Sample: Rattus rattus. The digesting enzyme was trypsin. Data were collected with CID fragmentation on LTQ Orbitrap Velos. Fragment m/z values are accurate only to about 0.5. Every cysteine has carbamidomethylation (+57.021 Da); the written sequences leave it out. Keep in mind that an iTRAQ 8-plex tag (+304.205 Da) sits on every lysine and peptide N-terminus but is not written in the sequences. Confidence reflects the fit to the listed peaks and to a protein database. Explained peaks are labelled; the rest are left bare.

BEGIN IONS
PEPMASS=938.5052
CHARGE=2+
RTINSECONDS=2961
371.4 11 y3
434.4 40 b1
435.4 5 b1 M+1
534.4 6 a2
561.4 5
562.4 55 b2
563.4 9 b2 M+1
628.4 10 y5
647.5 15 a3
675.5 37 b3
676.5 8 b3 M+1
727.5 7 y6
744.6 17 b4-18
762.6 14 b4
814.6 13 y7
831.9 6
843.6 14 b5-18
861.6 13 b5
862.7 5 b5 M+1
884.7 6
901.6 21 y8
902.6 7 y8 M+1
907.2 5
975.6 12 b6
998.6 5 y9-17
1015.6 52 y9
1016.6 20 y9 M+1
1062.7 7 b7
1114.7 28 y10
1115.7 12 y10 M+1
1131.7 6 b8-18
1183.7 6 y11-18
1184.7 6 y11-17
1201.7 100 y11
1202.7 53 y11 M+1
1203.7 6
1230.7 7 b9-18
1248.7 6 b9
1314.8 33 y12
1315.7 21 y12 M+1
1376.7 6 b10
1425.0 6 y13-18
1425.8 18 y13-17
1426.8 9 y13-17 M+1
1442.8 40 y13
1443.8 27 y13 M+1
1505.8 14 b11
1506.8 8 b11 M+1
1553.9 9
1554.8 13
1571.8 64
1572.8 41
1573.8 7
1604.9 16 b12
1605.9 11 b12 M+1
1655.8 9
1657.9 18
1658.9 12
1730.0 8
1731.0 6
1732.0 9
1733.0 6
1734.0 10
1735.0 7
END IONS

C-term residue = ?
Arginine (R)

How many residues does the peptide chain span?
Residue count: 14.

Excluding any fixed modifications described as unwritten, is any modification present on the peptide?
No, none.

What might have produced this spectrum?
EQISVNSSVQEVPR (prob. 0.99)

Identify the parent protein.
F-box only protein 30 (Fbxo30, Q5XI67, Rattus norvegicus), residues 155 to 168.

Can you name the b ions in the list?
b1, b2, b3, b4, b5, b6, b7, b9, b10, b11 and b12.

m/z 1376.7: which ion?
The ion observed at m/z 1376.7 is b10. It represents the first 10 residues (EQISVNSSVQ), charge 1+.

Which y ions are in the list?
y3, y5, y6, y7, y8, y9, y10, y11, y12 and y13.